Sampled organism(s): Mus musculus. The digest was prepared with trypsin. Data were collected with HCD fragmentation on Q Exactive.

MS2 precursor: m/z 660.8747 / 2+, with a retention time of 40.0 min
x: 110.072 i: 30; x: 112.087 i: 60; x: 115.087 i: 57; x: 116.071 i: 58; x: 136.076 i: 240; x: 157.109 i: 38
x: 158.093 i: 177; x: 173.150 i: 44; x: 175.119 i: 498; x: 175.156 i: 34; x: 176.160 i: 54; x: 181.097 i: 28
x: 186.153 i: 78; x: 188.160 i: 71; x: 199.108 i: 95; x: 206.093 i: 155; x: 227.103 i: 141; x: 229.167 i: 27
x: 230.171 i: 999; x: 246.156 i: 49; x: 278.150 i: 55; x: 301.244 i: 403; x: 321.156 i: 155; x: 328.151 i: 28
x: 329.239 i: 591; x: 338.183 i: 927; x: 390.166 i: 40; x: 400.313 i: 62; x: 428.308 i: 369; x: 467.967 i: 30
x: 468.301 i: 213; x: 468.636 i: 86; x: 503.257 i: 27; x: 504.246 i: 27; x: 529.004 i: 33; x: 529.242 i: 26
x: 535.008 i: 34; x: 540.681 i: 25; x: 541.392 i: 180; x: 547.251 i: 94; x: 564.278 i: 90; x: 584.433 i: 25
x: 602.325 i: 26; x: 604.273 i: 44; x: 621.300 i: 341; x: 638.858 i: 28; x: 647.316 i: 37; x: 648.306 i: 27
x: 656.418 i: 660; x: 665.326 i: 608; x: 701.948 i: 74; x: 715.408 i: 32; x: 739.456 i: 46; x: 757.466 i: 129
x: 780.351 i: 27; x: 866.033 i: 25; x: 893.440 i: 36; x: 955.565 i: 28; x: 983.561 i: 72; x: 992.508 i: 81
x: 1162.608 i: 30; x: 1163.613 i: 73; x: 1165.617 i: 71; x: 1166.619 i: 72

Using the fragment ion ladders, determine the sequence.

Precursor record: m/z 660.8747 | charge 2+ | neutral mass 1319.735 Da.

From the C-terminus, the y series, with water plus one proton (19.018) as its origin:
y1 175.119: +156.101 = R
y2 338.183: +163.064 = Y
y4 564.278: +226.095 = possibly E + P
y5 665.326: +101.048 = T
y6 780.351: +115.025 = D
y7 893.440: +113.089 = L/I
y8 992.508: +99.068 = V
From: last y ion; to: whole peptide (MH+); difference: 328.23 = V with the terminal +229.16

With a proton (1.007) as the starting point, the b ladder from the N-terminus reads:
b1 329.239: +328.232 = V with the terminal +229.16
b2 428.308: +99.069 = V
b3 541.392: +113.084 = L/I
b4 656.418: +115.026 = D
b5 757.466: +101.048 = T
b7 983.561: +226.095 = possibly E + P
Beyond the last b ion, up to the whole peptide (MH+, less water): 319.17 = possibly R + Y

These singly charged ions give only part of the sequence: [TMT6plex]-VVLDT[226.095 Da]YR. L stands for leucine or isoleucine, which have the same mass.

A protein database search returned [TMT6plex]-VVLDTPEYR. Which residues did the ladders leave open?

PE accounts for the 226.095 gap (calc. 226.095).
Whole peptide: calculated 1319.729 Da, measured 1319.735.

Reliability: firm
Ion assignments: 112.09 -> Imm-R-NH3, 136.08 -> Imm-Y, 157.11 -> y1-H2O, 158.09 -> y1-NH3, 175.12 -> y1, 181.10 -> internal TP-H2O, 199.11 -> internal TP, 227.10 -> internal PE, 230.17 -> whole tag, 301.24 -> a1, 321.16 -> y2-NH3, 328.15 -> internal TPE, 329.24 -> b1, 338.18 -> y2, 390.17 -> internal PEY, 400.31 -> a2, 428.31 -> b2, 541.39 -> b3, 547.25 -> y4-NH3, 564.28 -> y4, 647.32 -> y5-H2O, 656.42 -> b4, 665.33 -> y5, 739.46 -> b5-H2O, 757.47 -> b5, 780.35 -> y6, 893.44 -> y7, 955.57 -> a7, 983.56 -> b7, 992.51 -> y8